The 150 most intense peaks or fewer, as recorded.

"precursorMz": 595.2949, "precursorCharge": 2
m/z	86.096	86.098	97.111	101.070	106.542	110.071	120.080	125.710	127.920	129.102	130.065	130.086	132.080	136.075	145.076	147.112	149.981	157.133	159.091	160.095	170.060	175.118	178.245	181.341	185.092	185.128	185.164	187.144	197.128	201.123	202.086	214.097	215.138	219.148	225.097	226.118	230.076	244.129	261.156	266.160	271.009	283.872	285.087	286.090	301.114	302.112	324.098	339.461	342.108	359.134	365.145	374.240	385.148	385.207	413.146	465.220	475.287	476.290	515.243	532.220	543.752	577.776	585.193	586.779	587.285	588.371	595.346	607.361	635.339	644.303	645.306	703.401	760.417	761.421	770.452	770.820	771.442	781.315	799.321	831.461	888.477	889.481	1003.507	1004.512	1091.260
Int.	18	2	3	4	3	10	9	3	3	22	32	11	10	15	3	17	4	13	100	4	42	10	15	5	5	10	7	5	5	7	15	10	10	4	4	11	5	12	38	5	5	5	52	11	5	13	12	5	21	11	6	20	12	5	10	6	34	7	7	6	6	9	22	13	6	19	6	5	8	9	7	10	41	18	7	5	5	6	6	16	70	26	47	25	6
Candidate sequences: {"WN[Deamidated]GAGDITLNK": 0.99}
Elemental formula: C52H80N14O18
Monoisotopic mass: 1188.5775 Da
Precursor mass error: -1.9 ppm
Share of listed intensity explained: 64%
Backbone bonds with an ion: 10 of 10
Precursor neutral mass: 1188.575 Da
Residues whose order the peaks leave open: none
Peak assignments: 147.112 y1 +K; 261.156 y2 +N; 374.240 y3 +L; 475.287 y4 +T; 588.371 y5 +I; 703.401 y6 +D; 760.417 y7 +G; 831.461 y8 +A; 888.477 y9 +G; 1003.507 y10 +N[Deamidated]; 302.112 b2 +WN[Deamidated]; 359.134 b3 +G; 129.102 y1-H2O; 130.086 y1-NH3; 244.129 y2-NH3; 285.087 b2-NH3; 342.108 b3-NH3; 413.146 b4-NH3; 585.193 b6-NH3; 799.321 b8-NH3; 586.779 parent-NH3^2; 187.144 IT-CO internal; 197.128 IT-H2O internal; 215.138 IT internal; 301.114 N[Deamidated]GAG internal; 86.096 immonium L/I; 159.091 immonium W; 160.095 immonium W isotope; 286.090 b2-NH3 isotope; 476.290 y4 isotope; 587.285 parent-NH3^2 isotope; 761.421 y7 isotope; 889.481 y9 isotope; 1004.512 y10 isotope

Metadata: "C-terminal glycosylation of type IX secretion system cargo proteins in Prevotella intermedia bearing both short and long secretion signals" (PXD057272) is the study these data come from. Sample: Prevotella intermedia ATCC 25611 = DSM 20706. The sample: strain: ATCC 25611; medium: brain-heart infusion and tryptic soy broth with hemin, vitamin K and cysteine; time: 24 h growth. Enzymatic digestion was performed using trypsin. The instrument was Orbitrap Fusion Lumos, and the fragmentation method was HCD.